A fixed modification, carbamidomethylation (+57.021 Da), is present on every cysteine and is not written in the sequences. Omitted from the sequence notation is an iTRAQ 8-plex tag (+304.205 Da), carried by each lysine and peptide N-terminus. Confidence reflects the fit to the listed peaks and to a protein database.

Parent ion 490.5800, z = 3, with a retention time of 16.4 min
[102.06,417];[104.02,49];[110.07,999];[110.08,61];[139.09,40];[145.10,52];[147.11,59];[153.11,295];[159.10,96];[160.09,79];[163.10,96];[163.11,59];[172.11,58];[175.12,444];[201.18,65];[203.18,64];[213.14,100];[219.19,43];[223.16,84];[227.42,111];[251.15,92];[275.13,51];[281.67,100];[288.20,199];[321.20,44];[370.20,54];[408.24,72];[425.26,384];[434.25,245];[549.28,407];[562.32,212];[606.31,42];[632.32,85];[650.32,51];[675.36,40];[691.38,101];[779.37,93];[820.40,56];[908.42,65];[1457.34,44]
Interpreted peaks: imm(E) 102.06 | imm(H) 110.07 | y1 175.12 | y3++ 213.14 | internal-HL-CO 223.16 | internal-HL 251.15 | internal-HH 275.13 | y4++ 281.67 | y2 288.20 | y3-NH3 408.24 | y3 425.26 | b1 434.25 | b2 549.28 | y4 562.32 | b3-H2O 632.32 | b3 650.32 | y5 691.38 | b4 779.37 | y6 820.40 | b5 908.42
Candidate sequences:
1) EDTEEHHLR (99%)
PTMs: only the fixed ones
Calculated monoisotopic mass: 1468.7213 Da
Share of listed intensity explained: 75%
Bonds covered: 8 of 8
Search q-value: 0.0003
Observed mass: 1468.718 Da
Order taken from the database: none

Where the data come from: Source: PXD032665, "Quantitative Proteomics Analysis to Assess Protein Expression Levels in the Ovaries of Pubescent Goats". Sample species: Capra hircus. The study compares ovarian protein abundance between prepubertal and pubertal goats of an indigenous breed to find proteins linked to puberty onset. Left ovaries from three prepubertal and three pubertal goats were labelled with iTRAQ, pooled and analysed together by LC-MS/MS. Sample conditions: strain: Anhui white goat; material: ovary; itraq mix: prepubertal and pubertal ovaries. Digestion protease: trypsin. The experiment used Q Exactive HF as its mass spectrometer.